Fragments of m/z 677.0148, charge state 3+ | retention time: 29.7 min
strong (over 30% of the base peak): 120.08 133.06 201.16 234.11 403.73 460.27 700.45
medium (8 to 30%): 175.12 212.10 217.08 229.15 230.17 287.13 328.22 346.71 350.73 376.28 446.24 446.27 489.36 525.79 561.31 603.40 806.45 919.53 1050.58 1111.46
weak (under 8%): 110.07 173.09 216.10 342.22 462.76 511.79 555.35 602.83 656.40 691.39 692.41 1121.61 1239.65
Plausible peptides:
* DGHVTSVGDEGGFAPNLK[+229.1629] (prob. 0.80)
Measured neutral mass: 2028.023 Da
Ions assigned: Imm-H at 110.07 | Imm-F at 120.08 | cleaved tag at 230.17 | y4-NH3^2+ at 342.22 | y4^2+ at 350.73 | y1 at 376.28 | y2 at 489.36 | y3 at 603.40 | y4 at 700.45 | b12 at 1111.46

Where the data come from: Sample organism: Oceanidesulfovibrio marinus. The sample: run type: fraction series; strain: CS1; material: cells. The protein sample was treated with trypsin for digestion. The peptide ions were fragmented by HCD; the mass spectrometer was Q Exactive Plus.